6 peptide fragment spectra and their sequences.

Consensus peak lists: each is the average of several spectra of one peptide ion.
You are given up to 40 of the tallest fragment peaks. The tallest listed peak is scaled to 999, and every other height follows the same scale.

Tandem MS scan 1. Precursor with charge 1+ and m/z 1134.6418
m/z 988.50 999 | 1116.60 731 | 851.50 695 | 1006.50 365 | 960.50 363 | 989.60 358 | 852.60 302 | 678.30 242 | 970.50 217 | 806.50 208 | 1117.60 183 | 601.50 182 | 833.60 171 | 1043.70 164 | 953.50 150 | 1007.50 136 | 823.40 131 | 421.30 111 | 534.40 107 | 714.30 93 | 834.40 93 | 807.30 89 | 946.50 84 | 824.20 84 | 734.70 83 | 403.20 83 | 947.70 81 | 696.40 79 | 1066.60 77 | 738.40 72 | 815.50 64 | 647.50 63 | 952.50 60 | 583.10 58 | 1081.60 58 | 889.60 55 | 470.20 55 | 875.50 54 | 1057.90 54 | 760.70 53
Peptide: STWLILHHK (99%)
Modifications: none
Marked peaks:
mz,ion
421.30,y3
534.40,y4
647.50,y5
946.50,y7
601.50,b5
714.30,b6
851.50,b7
988.50,b8
403.20,y3-H2O
470.20,b4-H2O
696.40,b6-H2O
833.60,b7-H2O
970.50,b8-H2O
823.40,a7
960.50,a8
1116.60,precursor-H2O
834.40,b7-H2O isotope
852.60,b7 isotope
989.60,b8 isotope

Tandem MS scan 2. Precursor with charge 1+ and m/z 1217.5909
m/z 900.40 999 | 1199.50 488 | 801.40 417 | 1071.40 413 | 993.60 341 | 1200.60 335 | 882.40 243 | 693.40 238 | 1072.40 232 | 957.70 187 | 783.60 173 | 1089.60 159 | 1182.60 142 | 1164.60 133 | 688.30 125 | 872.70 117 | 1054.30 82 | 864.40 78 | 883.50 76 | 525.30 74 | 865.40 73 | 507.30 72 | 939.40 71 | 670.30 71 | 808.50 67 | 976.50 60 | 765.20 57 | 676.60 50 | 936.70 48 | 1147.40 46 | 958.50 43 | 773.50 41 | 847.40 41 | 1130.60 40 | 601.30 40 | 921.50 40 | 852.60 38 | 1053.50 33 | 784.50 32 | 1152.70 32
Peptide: SHGQDYLVGNK (99%)
Modifications: none
Marked peaks:
mz,ion
693.40,y6
808.50,y7
993.60,y9
688.30,b6
801.40,b7
900.40,b8
957.70,b9
1071.40,b10
670.30,b6-H2O
783.60,b7-H2O
882.40,b8-H2O
1053.50,b10-H2O
1199.50,precursor-H2O
784.50,b7-H2O isotope
883.50,b8-H2O isotope
1072.40,b10 isotope

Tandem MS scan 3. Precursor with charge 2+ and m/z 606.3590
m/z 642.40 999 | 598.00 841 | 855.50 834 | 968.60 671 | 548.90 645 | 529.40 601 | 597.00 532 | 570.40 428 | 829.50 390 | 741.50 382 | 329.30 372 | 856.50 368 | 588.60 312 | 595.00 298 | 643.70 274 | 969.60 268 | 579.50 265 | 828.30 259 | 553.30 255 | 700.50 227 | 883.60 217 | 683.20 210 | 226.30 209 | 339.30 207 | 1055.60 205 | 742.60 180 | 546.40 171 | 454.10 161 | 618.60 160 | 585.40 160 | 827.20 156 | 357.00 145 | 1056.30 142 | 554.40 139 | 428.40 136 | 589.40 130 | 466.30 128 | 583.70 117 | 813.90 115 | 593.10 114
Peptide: DKLNVITVGPR (99%)
Modifications: none
Marked peaks:
mz,ion
529.40,y5
642.40,y6
741.50,y7
855.50,y8
968.60,y9
548.90,y10++
570.40,b5
883.60,b8
226.30,b2-H2O
339.30,b3-H2O
553.30,b5-NH3
329.30,a3 or y3
428.40,y4 or y8++
597.00,precursor-H2O++
742.60,y7 isotope
856.50,y8 isotope
969.60,y9 isotope

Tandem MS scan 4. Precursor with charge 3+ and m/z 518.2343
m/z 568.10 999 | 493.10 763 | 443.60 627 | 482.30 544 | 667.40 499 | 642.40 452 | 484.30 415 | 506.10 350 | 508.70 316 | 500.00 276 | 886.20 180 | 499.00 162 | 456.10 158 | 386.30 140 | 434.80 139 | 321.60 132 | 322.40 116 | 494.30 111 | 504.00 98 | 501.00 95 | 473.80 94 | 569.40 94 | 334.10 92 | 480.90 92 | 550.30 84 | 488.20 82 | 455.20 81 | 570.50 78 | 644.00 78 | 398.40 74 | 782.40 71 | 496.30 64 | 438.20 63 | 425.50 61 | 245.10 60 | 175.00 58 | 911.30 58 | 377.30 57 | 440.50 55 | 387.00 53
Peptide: APQTGIVDEC[+57.0215]C[+57.0215]FR (99%)
Modifications: carbamidomethylation on C10 and carbamidomethylation on C11
Marked peaks:
mz,ion
175.00,y1
482.30,y3
642.40,y4
321.60,y4++
386.30,y5++
886.20,y6
443.60,y6++
493.10,y7++
398.40,b4
455.20,b5
667.40,b7
334.10,b7++
782.40,b8
911.30,b9
456.10,b9++
434.80,y6-H2O++
569.40,y9-H2O++
438.20,b5-NH3

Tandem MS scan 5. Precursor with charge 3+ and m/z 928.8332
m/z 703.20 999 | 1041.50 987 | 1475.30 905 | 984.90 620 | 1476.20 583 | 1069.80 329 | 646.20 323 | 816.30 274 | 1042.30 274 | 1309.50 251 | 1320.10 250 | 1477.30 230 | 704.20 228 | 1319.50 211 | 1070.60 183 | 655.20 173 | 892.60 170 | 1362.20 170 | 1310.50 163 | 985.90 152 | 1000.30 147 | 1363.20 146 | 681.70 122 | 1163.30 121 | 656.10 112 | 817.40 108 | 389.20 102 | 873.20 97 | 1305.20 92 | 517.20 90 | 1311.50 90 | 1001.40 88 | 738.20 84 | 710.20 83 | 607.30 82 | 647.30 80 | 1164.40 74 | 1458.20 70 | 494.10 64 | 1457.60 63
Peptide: LLNQLQYCEEAGIPLVAIIGEQELK (99%)
Modifications: none
Marked peaks:
mz,ion
389.20,y3
517.20,y4
646.20,y5
703.20,y6
816.30,y7
1000.30,y9
1309.50,y12
655.20,y12++
710.20,b6
873.20,b7
1305.20,b11
1362.20,b12
681.70,b12++
1475.30,b13
738.20,b13++
892.60,b16++
984.90,b18++
1041.50,b19++
1069.80,b20++
1320.10,b24++
1457.60,b13-H2O
647.30,y5 isotope
704.20,y6 isotope
817.40,y7 isotope
1001.40,y9 isotope
1310.50,y12 isotope
1363.20,b12 isotope
1476.20,b13 isotope

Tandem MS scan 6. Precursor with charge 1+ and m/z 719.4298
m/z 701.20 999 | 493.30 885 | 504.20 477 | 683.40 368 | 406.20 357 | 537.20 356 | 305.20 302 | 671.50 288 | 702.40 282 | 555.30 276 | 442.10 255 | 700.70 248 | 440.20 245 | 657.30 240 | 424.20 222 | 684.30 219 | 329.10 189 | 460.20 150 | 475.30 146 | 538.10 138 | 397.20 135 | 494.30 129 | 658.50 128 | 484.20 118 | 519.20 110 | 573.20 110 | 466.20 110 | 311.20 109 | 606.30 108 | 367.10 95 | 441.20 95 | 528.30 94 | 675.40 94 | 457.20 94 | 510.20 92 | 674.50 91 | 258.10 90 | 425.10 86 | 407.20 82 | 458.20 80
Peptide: LLSTSAK (99%)
Modifications: none
Marked peaks:
mz,ion
305.20,y3
406.20,y4
493.30,y5
606.30,y6
573.20,b6
475.30,y5-H2O
397.20,b4-H2O
484.20,b5-H2O
555.30,b6-H2O
407.20,y4 isotope
494.30,y5 isotope

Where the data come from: The sample under study is from Homo sapiens. Fragmentation: CID. MS2 resolution: low (0.5 m/z tolerance).